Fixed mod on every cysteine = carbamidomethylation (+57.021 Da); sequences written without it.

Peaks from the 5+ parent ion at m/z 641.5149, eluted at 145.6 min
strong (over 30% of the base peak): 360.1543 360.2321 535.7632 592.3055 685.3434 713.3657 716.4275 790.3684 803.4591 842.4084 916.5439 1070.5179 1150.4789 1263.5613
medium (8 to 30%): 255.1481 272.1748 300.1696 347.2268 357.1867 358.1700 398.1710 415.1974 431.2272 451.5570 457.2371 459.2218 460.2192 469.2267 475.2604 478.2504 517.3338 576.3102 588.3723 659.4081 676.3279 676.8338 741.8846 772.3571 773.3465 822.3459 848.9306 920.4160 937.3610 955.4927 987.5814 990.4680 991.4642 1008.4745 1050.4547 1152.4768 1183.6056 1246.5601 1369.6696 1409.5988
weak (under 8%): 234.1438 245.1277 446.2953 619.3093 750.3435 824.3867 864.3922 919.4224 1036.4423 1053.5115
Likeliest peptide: NVDANMDKFDIPFDVIWLDIEHTDGKR
Est. probability: 99%
Chemical formula: C143H215N37O45S; Mass error: -0.4 ppm; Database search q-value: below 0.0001; Protein match: Glucosidase II subunit alpha (MEDL_10364, A0A8S3QER1); Taxon: Mytilus edulis
Peak identities:
int(PF) 245.13
int(IW-CO) 272.17
int(IW) 300.17
y6++ 357.19
int(PFD) 360.15
y3 360.23
int(WLD) 415.20
int(PFDV) 459.22
y4 475.26
y8++ 478.25
y9++ 535.76
y5 576.31
y10++ 592.31
y11-NH3++ 676.83
y11++ 685.34
y6 713.37
y12++ 741.88
y7 842.41
y14++ 848.93
y8 955.49
y9 1070.52
b10 1150.48
y10 1183.61
b11 1263.56
y11 1369.67
Looks chimeric with: QLSFAENFALSGAAAVISK (3+, m/z 642.01): y2 234.14, y3 347.23, y4 446.30, y5 517.33, y6 588.37, y7 659.41, b6 676.33, y8 716.43, b7 790.37, y9 803.46, y10 916.54, y11 987.58, b9 1008.47

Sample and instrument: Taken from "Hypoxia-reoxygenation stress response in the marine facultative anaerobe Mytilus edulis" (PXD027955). The sample derives from Mytilus edulis. Experimental condition: material: digestive gland mitochondria; extract: phosphoprotein enrichment; treatment: hypoxia-reoxygenation (10 min anoxia, 15 min reoxygenation). Protease used: trypsin. Acquired on Q Exactive.